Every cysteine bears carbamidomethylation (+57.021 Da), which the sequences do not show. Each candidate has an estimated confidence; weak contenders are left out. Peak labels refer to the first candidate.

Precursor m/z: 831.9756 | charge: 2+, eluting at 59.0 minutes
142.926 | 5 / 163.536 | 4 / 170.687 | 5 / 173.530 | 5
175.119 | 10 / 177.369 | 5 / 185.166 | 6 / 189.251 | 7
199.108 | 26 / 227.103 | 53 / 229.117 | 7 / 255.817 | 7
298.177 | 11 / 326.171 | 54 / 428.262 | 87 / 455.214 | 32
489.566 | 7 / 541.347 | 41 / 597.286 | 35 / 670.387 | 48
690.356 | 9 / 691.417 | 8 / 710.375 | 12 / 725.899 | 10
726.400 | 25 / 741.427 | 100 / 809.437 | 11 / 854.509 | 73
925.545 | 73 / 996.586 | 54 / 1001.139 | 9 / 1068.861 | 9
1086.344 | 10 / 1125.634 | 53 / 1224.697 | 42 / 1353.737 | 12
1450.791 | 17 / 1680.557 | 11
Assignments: 175.119 (y1); 185.166 (a2); 199.108 (int. PE-CO); 227.103 (int. PE); 229.117 (int. EV); 326.171 (int. PEV); 428.262 (y4); 455.214 (int. PEVE); 541.347 (y5); 597.286 (int. PEVEAA); 670.387 (y6); 725.899 (y14 2+); 741.427 (y7); 809.437 (b8); 854.509 (y8); 925.545 (y9); 996.586 (y10); 1125.634 (y11); 1224.697 (y12); 1353.737 (y13); 1450.791 (y14)
Top hit: VLPEVEAALAEIPGVR (prob. 0.99)
Formula: C75H127N19O23
Theoretical neutral mass: 1661.9352 Da
Error: +0.9 ppm
Matched intensity: 85%
Source protein: Isochorismatase domain-containing protein 1 (ISOC1, Q96CN7)
Measured neutral mass: 1661.937 Da
Order not fixed by the main ion series: V1-L2, P13-V15

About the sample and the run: Species of origin: Homo sapiens. Fragmentation method: HCD.